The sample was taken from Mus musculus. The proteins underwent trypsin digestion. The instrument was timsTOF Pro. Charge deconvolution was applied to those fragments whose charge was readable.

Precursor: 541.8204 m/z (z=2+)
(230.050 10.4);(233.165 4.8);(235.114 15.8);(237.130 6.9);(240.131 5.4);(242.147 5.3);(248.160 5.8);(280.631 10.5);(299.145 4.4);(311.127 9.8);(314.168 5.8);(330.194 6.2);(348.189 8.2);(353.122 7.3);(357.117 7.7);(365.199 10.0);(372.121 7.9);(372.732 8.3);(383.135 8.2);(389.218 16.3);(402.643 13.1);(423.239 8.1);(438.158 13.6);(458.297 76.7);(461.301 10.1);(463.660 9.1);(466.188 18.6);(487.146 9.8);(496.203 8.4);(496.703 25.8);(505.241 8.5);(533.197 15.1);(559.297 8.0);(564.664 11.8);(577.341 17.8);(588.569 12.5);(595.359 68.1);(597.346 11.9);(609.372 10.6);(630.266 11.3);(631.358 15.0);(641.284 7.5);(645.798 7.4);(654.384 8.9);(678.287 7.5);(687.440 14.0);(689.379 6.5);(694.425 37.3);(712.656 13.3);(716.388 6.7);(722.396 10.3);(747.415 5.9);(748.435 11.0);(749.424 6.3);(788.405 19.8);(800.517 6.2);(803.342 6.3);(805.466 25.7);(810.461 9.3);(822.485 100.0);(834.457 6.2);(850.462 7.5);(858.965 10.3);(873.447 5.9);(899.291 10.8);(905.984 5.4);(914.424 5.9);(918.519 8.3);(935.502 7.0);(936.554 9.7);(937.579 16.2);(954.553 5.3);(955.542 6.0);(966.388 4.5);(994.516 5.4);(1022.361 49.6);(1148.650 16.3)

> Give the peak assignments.
248.160 y2, 458.297 y4, 595.359 y5, 694.425 y6, 822.485 y7, 389.218 b3, 722.396 b6, 577.341 y5-H2O, 918.519 b8-H2O, 233.165 a2

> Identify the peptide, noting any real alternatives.
FIQVHPITK (0.99)

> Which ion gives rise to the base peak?
The ion observed at m/z 822.485 is y7. It represents the last 7 residues (QVHPITK), charge 1+.

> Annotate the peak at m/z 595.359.
Peak m/z 595.359 -> y5: the last 5 residues (HPITK), charge 1+.

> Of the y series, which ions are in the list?
y2, y4, y5, y6 and y7.